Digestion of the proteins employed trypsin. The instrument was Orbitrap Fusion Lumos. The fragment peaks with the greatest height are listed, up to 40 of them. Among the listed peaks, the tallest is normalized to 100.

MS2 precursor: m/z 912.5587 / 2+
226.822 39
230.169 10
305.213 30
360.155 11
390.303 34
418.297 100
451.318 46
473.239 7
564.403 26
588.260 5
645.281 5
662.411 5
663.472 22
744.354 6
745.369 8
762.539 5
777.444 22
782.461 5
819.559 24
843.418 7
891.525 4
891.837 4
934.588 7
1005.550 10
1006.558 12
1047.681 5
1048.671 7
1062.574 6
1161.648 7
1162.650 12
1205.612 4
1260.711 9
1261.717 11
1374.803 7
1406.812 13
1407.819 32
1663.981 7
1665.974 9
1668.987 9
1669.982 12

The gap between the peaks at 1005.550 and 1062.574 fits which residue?
Gap of 57.024 observed, consistent with residue mass 57.021 for glycine (G).

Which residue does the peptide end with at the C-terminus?
Lysine (K).

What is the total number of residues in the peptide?
The peptide is 11 residues long.

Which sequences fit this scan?
[+304.2071]-LPFDIDGVVIK[+304.2071]
Estimated confidence: confident

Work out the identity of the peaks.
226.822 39 unassigned
230.169 10 unassigned
305.213 30 cleaved tag
360.155 11 internal PFD
390.303 34 a1
418.297 100 b1
451.318 46 y1
473.239 7 internal PFDI
564.403 26 y2
588.260 5 internal PFDID
645.281 5 internal PFDIDG
662.411 5 b3
663.472 22 y3
744.354 6 unassigned
745.369 8 unassigned
762.539 5 y4
777.444 22 b4
782.461 5 unassigned
819.559 24 y5
843.418 7 unassigned
891.525 4 unassigned
891.837 4 unassigned
934.588 7 y6
1005.550 10 b6
1006.558 12 unassigned
1047.681 5 y7
1048.671 7 unassigned
1062.574 6 b7
1161.648 7 b8
1162.650 12 unassigned
1205.612 4 unassigned
1260.711 9 b9
1261.717 11 b9 isotope
1374.803 7 unassigned
1406.812 13 y10
1407.819 32 unassigned
1663.981 7 unassigned
1665.974 9 unassigned
1668.987 9 unassigned
1669.982 12 unassigned

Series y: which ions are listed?
y1, y2, y3, y4, y5, y6, y7 and y10.

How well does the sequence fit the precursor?
The expected m/z is 912.5600, making the error -1.4 ppm.

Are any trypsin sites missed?
None were missed.

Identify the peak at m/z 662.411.
You are looking at b3 at m/z 662.411, which corresponds to the first 3 residues (LPF), charge 1+.